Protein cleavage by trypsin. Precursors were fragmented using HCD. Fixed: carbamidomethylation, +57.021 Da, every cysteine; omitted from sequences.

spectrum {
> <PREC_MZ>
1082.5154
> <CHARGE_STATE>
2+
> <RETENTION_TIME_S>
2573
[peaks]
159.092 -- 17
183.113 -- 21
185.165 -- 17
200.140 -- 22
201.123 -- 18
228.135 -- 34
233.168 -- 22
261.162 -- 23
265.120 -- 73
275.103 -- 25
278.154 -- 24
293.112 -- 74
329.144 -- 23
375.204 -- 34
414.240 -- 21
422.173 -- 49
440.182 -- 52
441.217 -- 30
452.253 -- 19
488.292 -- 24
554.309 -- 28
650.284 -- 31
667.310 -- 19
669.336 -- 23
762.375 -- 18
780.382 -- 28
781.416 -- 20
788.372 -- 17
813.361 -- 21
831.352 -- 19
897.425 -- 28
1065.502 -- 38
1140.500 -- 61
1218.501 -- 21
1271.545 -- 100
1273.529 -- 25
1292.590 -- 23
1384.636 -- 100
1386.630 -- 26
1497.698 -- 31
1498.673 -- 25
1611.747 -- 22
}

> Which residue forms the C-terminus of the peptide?
The residue is lysine (K).

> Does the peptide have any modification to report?
No modification to report.

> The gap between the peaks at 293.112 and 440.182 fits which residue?
Gap 147.070: phenylalanine (F), residue mass 147.068.

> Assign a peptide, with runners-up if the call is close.
EYFLNIIMNENNDLYMK
Confidence: confident, 99%

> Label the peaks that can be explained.
278.15 [y2 +MK], 441.22 [y3 +Y], 554.31 [y4 +L], 669.34 [y5 +D], 897.43 [y7 +NN], 1140.50 [y9 +NE], 1271.55 [y10 +M], 1384.64 [y11 +I], 1497.70 [y12 +I], 1611.75 [y13 +N], 293.11 [b2 +EY], 440.18 [b3 +F], 667.31 [b5 +LN], 780.38 [b6 +I], 275.10 [b2-H2O], 422.17 [b3-H2O], 650.28 [b5-NH3], 762.38 [b6-H2O], 265.12 [a2], 200.14 [int LN-CO], 228.14 [int LN], 261.16 [int FL], 375.20 [int FLN]